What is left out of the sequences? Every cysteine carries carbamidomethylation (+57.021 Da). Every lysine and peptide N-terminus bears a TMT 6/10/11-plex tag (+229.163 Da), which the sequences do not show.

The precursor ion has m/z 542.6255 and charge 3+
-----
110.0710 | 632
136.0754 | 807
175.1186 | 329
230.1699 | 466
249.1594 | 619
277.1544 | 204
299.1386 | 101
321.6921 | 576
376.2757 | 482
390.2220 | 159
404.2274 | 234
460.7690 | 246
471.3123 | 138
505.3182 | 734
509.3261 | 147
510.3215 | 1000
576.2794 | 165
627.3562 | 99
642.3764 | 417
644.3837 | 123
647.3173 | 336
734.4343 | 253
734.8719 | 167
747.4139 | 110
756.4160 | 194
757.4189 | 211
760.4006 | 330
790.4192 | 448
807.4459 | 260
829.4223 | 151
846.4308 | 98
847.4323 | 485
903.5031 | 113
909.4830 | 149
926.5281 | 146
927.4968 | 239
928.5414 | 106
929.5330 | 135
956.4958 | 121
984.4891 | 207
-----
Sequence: WCAISHHEK [99%]
Modifications: only the fixed ones
Error: -0.2 ppm
Backbone bonds with an ion: 7 of 8
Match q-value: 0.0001
Protein match: Serotransferrin (TF, A0ABI7XZV6)
Residues: 368-376
Residues whose order the peaks leave open: W1-C2
What each peak is: [(505.32, "y2"), (110.07, "imm H"), (321.69, "y3++"), (847.43, "b5"), (376.28, "y1"), (230.17, "cleaved tag"), (642.38, "y3"), (647.32, "b3"), (760.40, "b4"), (984.49, "b6"), (576.28, "b2"), (390.22, "y4++"), (829.42, "b5-H2O"), (956.50, "a6")]

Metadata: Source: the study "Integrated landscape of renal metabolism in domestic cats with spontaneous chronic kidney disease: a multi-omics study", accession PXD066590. Organism: Felis catus. Enzymatic digestion was performed using trypsin. What were the spectra measured on? Orbitrap Fusion Lumos.